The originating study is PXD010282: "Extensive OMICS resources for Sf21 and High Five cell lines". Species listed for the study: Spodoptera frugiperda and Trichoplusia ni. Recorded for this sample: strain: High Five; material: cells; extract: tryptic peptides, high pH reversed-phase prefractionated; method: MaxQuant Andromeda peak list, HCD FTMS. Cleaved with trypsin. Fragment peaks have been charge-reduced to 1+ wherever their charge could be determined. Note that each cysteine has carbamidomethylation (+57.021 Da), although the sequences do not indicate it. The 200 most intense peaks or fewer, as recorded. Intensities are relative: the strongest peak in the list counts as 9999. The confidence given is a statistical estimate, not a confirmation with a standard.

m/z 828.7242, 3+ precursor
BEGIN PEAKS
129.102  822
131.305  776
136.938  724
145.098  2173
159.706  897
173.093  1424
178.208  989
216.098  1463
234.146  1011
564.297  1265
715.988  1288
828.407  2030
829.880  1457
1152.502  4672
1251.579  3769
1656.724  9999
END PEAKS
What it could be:
* TAESSLSITSQQVDENTETTQSK (weak, 60%)
* other (weak, 40%)
Precursor neutral mass: 2483.151 Da
What each peak is: y2 (234.146) | y5 (564.297) | y10 (1152.502) | y11 (1251.579) | b2 (173.093) | y1-H2O (129.102) | a2 (145.098) | internal-SQ (216.098)